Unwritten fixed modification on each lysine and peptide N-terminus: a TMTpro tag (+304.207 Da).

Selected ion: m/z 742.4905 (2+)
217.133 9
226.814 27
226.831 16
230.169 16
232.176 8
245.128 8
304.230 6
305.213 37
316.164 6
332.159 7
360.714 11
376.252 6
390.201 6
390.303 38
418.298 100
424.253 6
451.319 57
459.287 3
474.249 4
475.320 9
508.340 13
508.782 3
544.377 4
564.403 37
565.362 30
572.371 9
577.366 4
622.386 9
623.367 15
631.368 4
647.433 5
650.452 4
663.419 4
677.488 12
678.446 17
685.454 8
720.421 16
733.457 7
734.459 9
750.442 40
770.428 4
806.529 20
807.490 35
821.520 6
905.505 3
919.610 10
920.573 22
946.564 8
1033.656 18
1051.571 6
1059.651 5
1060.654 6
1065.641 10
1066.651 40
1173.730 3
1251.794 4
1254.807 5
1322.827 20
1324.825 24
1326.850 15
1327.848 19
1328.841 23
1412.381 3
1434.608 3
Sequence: IFIEILK 98%
Calculated monoisotopic mass: 1482.9671 Da
Error: -0.4 ppm
Backbone bonds with an ion: 6 of 6
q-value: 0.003
Observed mass: 1482.966 Da
Order taken from the database: none
Interpreted peaks: 305.213 [whole tag], 390.201 [internal FIE], 390.303 [a1], 418.298 [b1], 451.319 [y1], 564.403 [y2], 565.362 [b2], 650.452 [a3], 677.488 [y3], 678.446 [b3], 806.529 [y4], 807.490 [b4], 919.610 [y5], 920.573 [b5], 1033.656 [b6]
Likely co-fragmented peptide: LGFQPVLLPFSPNGK (3+, m/z 741.44): 475.320 [b2], 508.340 [y2], 622.386 [b3], 750.442 [b4], 946.564 [b6], 1059.651 [b7]

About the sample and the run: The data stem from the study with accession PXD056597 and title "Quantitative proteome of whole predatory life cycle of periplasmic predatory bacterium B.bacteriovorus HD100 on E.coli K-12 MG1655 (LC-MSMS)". The analysed material came from Bdellovibrio bacteriovorus HD100. Recorded for this sample: strain: HD100 and K-12 MG1655; material: cell pellet; genotype: wild type; medium: Ca/HEPES buffer. The enzyme used for digestion was trypsin. The measurements were made on Orbitrap Fusion Lumos.